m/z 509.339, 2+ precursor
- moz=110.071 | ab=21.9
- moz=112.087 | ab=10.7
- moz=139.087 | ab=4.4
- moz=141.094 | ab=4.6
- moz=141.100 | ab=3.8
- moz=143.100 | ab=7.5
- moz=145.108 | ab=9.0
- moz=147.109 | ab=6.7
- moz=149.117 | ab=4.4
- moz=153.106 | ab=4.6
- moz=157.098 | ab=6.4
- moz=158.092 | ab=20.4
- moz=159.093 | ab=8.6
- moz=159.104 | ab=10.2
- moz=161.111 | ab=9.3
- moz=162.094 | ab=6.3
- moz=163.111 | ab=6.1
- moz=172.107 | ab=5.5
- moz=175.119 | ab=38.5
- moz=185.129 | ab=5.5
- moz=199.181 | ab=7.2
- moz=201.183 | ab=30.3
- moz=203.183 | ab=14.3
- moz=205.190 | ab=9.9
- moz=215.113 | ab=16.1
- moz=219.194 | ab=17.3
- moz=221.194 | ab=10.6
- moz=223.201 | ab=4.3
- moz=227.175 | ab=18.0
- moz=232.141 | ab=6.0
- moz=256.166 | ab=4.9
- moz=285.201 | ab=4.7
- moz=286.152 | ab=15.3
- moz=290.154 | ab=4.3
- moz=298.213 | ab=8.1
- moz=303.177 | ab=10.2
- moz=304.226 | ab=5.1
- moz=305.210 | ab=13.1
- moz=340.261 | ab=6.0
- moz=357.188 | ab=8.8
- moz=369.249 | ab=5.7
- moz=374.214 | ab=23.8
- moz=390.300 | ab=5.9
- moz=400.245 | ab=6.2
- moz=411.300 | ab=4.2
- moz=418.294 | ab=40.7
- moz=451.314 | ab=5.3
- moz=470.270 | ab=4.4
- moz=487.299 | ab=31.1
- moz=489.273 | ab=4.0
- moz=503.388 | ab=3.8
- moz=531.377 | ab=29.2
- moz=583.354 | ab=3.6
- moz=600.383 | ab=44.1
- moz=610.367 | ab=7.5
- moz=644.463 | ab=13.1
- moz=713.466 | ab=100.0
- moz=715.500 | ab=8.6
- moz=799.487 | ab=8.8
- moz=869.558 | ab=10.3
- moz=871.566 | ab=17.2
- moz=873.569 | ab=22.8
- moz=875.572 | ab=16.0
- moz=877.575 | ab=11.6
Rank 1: [iTRAQ8plex]-ILLAAGR, 90% / [iTRAQ8plex]-LLLAAGR, 10%
The sequence fits with Ile and with Leu.
Mods: an iTRAQ 8-plex tag on the N-terminus
Calculated mass: 1016.6649 Da
Bond coverage: 6 of 6
Observed mass: 1016.663 Da
Residues whose order the peaks leave open: none
Peak labels (top candidate): 112.087 -> R-NH3 immonium; 158.092 -> y1-NH3; 175.119 -> y1; 215.113 -> y2-NH3; 232.141 -> y2; 256.166 -> int. LAA; 286.152 -> y3-NH3; 298.213 -> int. LLA; 303.177 -> y3; 305.210 -> whole tag; 357.188 -> y4-NH3; 369.249 -> int. LLAA; 374.214 -> y4; 390.300 -> a1; 418.294 -> b1; 470.270 -> y5-NH3; 487.299 -> y5; 503.388 -> a2; 531.377 -> b2; 583.354 -> y6-NH3; 600.383 -> y6; 644.463 -> b3; 715.500 -> b4

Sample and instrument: Sample: Phaeodactylum tricornutum. Sample conditions: material: cells. Proteolysis was carried out with trypsin. Instrument used: LTQ Orbitrap Velos.